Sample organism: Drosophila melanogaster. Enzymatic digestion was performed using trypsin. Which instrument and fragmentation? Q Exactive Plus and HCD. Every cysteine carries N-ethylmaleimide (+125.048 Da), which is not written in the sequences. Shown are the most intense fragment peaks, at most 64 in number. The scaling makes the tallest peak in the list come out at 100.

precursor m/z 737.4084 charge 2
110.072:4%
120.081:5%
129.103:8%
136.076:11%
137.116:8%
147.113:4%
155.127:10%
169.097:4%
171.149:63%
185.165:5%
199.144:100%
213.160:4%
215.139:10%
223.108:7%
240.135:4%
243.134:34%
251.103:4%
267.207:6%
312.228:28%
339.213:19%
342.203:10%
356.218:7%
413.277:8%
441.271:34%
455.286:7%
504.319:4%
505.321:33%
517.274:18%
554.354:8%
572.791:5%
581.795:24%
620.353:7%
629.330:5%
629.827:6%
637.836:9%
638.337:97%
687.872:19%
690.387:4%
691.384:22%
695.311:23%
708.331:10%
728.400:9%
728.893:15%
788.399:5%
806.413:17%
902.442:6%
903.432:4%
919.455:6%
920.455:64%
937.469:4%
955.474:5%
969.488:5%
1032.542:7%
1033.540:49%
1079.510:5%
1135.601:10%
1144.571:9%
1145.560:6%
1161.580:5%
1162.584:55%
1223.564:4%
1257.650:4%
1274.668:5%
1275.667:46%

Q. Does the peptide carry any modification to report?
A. Yes. Present: a heavy SILAC label on R10 and a heavy SILAC label on K13.

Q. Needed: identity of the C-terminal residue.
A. K, that is, lysine.

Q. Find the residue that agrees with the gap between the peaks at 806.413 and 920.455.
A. Gap of 114.042 observed, consistent with residue mass 114.043 for asparagine (N).

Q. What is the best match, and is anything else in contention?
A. VVIELNDADR(+10.01)PSK(+8.01), probability 99%

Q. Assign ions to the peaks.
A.
137.12 → y1-H2O
155.13 → y1
171.15 → a2
185.17 → internal-VI-CO
199.14 → b2
213.16 → internal-VI
215.14 → internal-IE-CO
243.13 → internal-IE
312.23 → b3
339.21 → y3
342.20 → internal-VIE
356.22 → internal-IEL
413.28 → a4
441.27 → b4
455.29 → internal-VIEL
505.32 → y4
517.27 → y9^2+
554.35 → b5
572.79 → y10-H2O^2+
581.80 → y10^2+
620.35 → y5
629.33 → y11-H2O^2+
629.83 → y11-NH3^2+
638.34 → y11^2+
687.87 → y12^2+
691.38 → y6
728.40 → p-H2O^2+
728.89 → p-NH3^2+
788.40 → y7-H2O
806.41 → y7
902.44 → y8-H2O
903.43 → y8-NH3
920.46 → y8
969.49 → b9
1033.54 → y9
1135.60 → b10
1144.57 → y10-H2O
1145.56 → y10-NH3
1162.58 → y10
1257.65 → y11-H2O
1275.67 → y11

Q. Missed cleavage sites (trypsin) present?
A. Missed cleavages: none.